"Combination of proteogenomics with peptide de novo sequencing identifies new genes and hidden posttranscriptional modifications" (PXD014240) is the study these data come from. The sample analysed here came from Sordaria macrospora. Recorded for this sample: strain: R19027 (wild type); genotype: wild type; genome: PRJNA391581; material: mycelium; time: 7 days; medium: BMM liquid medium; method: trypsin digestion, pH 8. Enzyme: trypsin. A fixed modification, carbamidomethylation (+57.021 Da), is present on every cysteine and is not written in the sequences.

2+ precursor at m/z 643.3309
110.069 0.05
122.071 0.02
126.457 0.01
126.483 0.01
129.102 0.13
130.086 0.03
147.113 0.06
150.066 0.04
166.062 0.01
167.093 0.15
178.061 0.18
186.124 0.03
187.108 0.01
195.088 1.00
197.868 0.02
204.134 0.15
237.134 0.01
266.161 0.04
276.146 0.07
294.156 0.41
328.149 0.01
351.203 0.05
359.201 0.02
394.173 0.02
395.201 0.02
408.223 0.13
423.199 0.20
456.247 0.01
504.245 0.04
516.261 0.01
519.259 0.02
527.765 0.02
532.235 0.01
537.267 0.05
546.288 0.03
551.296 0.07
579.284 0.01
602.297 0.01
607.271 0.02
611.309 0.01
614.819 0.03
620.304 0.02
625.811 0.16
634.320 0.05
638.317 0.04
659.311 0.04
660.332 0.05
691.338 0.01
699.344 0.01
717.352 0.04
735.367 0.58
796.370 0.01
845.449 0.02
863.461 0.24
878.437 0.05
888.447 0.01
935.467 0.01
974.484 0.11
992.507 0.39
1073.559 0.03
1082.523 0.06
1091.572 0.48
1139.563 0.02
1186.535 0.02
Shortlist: {"GHVEKPTEGFGK": 0.99}
PTMs: none
Intensity explained: 84%
Bonds covered: 11 of 11
Protein: Ribulose-phosphate 3-epimerase (SMACR_00452, A0A8S8ZUJ6)
Precursor neutral mass: 1284.647 Da
Stretches of unproven order: none
Identified fragments:
| m/z | ion |
|---|---|
| 147.113 | y1 |
| 204.134 | y2 |
| 351.203 | y3 |
| 408.223 | y4 |
| 537.267 | y5 |
| 638.317 | y6 |
| 735.367 | y7 |
| 863.461 | y8 |
| 992.507 | y9 |
| 1091.572 | y10 |
| 546.288 | y10++ |
| 614.819 | y11++ |
| 195.088 | b2 |
| 294.156 | b3 |
| 423.199 | b4 |
| 551.296 | b5 |
| 878.437 | b8 |
| 935.467 | b9 |
| 1082.523 | b10 |
| 129.102 | y1-H2O |
| 130.086 | y1-NH3 |
| 186.124 | y2-H2O |
| 187.108 | y2-NH3 |
| 519.259 | y5-H2O |
| 620.304 | y6-H2O |
| 717.352 | y7-H2O |
| 845.449 | y8-H2O |
| 1073.559 | y10-H2O |
| 276.146 | b3-H2O |
| 167.093 | a2 |
| 266.161 | a3 |
| 395.201 | a4 |
| 634.320 | prec-H2O++ |
| 237.134 | int. HV |
| 328.149 | int. PTE |
| 456.247 | int. EKPT |